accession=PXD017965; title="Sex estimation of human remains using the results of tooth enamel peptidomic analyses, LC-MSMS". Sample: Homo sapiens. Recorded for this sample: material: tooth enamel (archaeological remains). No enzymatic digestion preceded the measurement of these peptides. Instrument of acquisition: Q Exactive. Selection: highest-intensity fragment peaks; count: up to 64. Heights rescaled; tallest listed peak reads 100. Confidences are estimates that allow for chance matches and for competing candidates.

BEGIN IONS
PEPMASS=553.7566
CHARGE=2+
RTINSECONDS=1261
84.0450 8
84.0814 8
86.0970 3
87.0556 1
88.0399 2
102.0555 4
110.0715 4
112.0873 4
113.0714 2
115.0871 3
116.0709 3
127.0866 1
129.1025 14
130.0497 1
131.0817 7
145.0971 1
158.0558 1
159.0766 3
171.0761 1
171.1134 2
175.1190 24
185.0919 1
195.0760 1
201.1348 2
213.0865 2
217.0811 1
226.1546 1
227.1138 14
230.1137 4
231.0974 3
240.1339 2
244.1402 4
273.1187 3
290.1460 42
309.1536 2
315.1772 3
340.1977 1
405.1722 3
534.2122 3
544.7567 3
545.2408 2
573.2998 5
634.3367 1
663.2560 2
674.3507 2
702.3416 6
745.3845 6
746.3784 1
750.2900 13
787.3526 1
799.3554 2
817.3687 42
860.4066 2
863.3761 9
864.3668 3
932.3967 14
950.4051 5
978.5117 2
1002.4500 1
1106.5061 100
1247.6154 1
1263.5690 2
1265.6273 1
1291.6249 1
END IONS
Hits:
#1 SRISEEDDR (prob. 99%)
Formula: C42H71N15O20 | Theoretical neutral mass: 1105.5000 Da | Mass error: -1.2 ppm | Bonds covered: 7 of 8 | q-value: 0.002 | Taxon: Homo sapiens
Marked peaks: {"175.12": "y1", "290.15": "y2", "405.17": "y3", "534.21": "y4", "663.26": "y5", "750.29": "y6", "863.38": "y7", "244.14": "b2", "573.30": "b5", "702.34": "b6", "817.37": "b7", "932.40": "b8", "273.12": "y2-NH3", "1002.45": "y8-NH3", "227.11": "b2-NH3", "340.20": "b3-NH3", "799.36": "b7-H2O", "674.35": "a6", "544.76": "precursor-H2O++", "545.24": "precursor-NH3++", "1106.51": "precursor", "217.08": "internal SE", "84.05": "Imm-E-H2O", "86.10": "Imm-L/I", "88.04": "Imm-D", "102.06": "Imm-E", "112.09": "Imm-R-NH3"}